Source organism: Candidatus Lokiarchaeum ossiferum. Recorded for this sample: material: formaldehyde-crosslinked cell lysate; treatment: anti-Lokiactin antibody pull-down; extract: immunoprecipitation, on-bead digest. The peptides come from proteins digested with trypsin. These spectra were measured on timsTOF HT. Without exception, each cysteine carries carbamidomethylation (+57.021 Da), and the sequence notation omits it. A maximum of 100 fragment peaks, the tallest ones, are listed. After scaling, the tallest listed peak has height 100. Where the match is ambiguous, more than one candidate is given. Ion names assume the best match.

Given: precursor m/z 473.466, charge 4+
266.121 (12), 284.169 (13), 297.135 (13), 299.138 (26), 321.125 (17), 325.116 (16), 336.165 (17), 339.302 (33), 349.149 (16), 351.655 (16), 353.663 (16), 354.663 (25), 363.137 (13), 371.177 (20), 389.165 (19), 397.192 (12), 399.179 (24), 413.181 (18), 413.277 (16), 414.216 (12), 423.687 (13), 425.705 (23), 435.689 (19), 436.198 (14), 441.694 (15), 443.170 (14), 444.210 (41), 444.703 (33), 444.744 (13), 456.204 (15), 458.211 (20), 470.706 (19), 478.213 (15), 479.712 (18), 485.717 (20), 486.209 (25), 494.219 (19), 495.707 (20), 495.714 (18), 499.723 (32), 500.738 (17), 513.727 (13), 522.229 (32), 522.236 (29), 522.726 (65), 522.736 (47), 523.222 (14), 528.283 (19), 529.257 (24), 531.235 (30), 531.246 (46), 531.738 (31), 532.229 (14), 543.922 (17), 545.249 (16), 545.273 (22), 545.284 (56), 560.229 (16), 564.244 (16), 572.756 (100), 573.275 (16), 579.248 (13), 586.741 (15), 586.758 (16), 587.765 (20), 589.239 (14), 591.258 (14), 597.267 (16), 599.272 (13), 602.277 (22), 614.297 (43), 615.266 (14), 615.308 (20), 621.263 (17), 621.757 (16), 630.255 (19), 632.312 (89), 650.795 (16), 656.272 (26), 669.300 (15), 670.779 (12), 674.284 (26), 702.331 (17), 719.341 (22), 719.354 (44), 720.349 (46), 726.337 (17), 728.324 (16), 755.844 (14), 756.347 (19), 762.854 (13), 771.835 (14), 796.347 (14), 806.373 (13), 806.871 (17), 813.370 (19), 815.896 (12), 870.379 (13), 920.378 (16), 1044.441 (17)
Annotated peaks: y2 284.169, int SGFG 349.149, int GFGH 399.179, b9-H2O++ 413.181, b10-H2O++ 441.694, y9-NH3++ 444.210, b11++ 494.219, b12-H2O++ 513.727, b12++ 522.726, y17+++ 543.922, y5 545.284, b13++ 586.758, y13-H2O++ 587.765, y6-H2O 614.297, b14-H2O++ 621.263, b14-NH3++ 621.757, y6 632.312, y7-NH3 702.331, y7 719.341, b8 756.347, y16-H2O++ 762.854, y17-H2O++ 806.373, y17-NH3++ 806.871, b12 1044.441
Possible sequences: {"SSSSGRHGSGSGQSSGFGHK": "probable, 90%"}
Modifications: none
Molecular formula: C74H115N29O30
Calculated monoisotopic mass: 1889.8365 Da
Bonds covered: 8 of 19
Observed mass: 1889.835 Da
Residues whose order the peaks leave open: S4-G8, S9-S11, G16-G18, H19-K20